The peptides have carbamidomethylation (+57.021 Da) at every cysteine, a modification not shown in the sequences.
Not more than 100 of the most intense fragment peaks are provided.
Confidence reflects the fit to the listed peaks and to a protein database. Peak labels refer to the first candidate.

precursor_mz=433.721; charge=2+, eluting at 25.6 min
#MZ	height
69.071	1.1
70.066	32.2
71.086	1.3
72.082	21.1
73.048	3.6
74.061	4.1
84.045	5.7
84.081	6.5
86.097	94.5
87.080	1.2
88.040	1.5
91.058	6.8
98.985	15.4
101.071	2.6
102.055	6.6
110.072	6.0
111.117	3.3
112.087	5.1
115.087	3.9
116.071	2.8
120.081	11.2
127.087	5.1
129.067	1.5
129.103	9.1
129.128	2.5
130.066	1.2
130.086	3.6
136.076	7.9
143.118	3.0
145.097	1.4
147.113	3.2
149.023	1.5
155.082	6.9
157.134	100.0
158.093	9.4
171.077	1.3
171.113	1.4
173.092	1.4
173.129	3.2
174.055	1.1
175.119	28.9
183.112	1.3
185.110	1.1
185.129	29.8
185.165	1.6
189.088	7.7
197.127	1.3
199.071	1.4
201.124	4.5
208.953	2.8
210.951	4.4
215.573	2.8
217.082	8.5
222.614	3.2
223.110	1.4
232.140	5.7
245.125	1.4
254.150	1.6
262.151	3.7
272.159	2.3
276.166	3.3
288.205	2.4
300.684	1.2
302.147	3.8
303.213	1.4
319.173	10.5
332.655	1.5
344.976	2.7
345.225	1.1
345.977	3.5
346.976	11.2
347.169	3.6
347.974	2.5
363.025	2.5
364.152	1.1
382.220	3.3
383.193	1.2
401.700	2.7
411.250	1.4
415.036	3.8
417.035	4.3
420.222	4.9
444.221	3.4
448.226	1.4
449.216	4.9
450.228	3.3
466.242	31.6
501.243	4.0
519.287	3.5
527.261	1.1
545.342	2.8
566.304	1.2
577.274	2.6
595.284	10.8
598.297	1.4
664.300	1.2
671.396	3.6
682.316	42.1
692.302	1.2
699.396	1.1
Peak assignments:
m/z 175.119: y1+ +R
m/z 262.151: y2+ +S
m/z 319.173: y3+ +G
m/z 466.242: y4+ +F
m/z 595.284: y5+ +E
m/z 682.316: y6+ +S
m/z 185.129: b2+ +AL
m/z 272.159: b3+ +S
m/z 158.093: y1-NH3+
m/z 245.125: y2-NH3+
m/z 302.147: y3-NH3+
m/z 448.226: y4-H2O+
m/z 449.216: y4-NH3+
m/z 577.274: y5-H2O+
m/z 664.300: y6-H2O+
m/z 332.655: y6-H2O++
m/z 254.150: b3-H2O+
m/z 383.193: b4-H2O+
m/z 157.134: a2+
m/z 173.129: int LS-CO
m/z 183.112: int LS-H2O
m/z 189.088: int SE-CO
m/z 199.071: int SE-H2O
m/z 201.124: int LS
m/z 217.082: int SE
m/z 364.152: int SEF
m/z 84.045: imm(E-H2O)
m/z 86.097: imm(L/I)
m/z 102.055: imm(E)
m/z 112.087: imm(R-NH3)
m/z 120.081: imm(F)
Top candidate: ALSEFGSR
Probability: 99%
Chemical formula: C37H59N11O13 | Matched intensity: 62% | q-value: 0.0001 | Species: Frankia alni | Precursor neutral mass: 865.427 Da

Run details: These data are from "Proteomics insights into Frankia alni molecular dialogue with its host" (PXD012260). Sampled organism(s): Frankia alni ACN14a. Conditions of this sample: strain: ACN14a. Protease: trypsin. The instrument in this experiment was Q Exactive.